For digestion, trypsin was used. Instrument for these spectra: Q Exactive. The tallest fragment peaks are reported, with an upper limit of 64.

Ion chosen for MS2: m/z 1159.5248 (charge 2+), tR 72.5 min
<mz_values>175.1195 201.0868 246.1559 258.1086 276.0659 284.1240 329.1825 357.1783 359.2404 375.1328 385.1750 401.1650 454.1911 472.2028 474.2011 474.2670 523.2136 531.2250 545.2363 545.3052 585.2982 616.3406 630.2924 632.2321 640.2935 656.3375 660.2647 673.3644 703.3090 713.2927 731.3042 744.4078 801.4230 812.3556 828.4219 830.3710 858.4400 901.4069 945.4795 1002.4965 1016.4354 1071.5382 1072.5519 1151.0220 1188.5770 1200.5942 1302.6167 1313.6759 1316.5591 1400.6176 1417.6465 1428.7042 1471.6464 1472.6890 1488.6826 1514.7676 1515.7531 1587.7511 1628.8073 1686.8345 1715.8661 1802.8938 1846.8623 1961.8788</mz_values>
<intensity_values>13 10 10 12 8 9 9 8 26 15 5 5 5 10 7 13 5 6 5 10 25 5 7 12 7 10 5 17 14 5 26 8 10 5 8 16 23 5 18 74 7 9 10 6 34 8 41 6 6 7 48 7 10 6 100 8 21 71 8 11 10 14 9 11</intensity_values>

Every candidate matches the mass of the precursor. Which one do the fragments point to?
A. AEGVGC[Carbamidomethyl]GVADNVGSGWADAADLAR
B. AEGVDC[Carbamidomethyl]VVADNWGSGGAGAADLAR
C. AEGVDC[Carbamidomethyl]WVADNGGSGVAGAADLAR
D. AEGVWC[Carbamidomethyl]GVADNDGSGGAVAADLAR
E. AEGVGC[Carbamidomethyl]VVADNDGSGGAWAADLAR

(B)

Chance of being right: 99%
Fragment assignments: y1 (175.1195), b2 (201.0868), y2 (246.1559), b3 (258.1086), int DC[Carbamidomethyl] (276.0659), a4 (329.1825), b4 (357.1783), y3 (359.2404), int VDC[Carbamidomethyl] (375.1328), int EGVD (401.1650), b5-H2O (454.1911), b5 (472.2028), int VDC[Carbamidomethyl]V (474.2011), y4 (474.2670), y5 (545.3052), y6 (616.3406), b6 (632.2321), y7-NH3 (656.3375), y7 (673.3644), a7 (703.3090), b7-H2O (713.2927), b7 (731.3042), y8 (744.4078), y9 (801.4230), b8-H2O (812.3556), b8 (830.3710), y10 (858.4400), b9 (901.4069), y11 (945.4795), y12 (1002.4965), b10 (1016.4354), precursor-NH3^2+ (1151.0220), y13 (1188.5770), y14 (1302.6167), b12 (1316.5591), y15-NH3 (1400.6176), y15 (1417.6465), y16-NH3 (1471.6464), y16 (1488.6826), y17 (1587.7511), y18 (1686.8345), y19 (1846.8623), y20 (1961.8788)